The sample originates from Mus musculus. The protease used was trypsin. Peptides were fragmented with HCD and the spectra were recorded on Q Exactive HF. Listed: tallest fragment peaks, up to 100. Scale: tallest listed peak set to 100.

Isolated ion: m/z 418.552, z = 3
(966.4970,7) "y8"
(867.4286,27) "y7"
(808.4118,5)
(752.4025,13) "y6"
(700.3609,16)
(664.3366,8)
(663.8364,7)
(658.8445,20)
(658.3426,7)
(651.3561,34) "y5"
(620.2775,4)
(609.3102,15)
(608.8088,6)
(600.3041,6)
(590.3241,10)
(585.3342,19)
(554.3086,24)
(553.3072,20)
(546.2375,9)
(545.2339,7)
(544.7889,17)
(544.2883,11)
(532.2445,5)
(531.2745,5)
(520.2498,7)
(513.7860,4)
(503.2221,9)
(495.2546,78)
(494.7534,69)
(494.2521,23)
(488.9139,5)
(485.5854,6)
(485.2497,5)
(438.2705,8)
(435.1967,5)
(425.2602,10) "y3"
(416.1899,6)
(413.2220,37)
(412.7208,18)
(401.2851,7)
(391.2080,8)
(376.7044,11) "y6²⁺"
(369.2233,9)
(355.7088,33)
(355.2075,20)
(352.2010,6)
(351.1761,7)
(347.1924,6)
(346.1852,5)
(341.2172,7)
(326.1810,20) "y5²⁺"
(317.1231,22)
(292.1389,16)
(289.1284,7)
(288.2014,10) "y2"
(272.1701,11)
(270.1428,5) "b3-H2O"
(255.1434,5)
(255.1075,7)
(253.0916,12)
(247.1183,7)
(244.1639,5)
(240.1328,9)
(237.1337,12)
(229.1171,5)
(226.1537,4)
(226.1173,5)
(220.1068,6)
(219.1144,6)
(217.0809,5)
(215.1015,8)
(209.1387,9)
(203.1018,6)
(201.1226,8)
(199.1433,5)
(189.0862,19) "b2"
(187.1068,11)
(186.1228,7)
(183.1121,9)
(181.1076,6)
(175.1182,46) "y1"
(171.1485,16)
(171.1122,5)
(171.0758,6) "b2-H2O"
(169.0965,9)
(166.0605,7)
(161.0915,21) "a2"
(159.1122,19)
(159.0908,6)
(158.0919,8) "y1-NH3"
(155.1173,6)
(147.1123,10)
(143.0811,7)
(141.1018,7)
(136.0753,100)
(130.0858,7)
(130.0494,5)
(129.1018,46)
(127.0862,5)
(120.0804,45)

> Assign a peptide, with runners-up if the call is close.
{"TSVVDTPEHLR": "near certain"}

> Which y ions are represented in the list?
y1, y2, y3, y5, y6, y7 and y8.

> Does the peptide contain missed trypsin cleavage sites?
None were missed.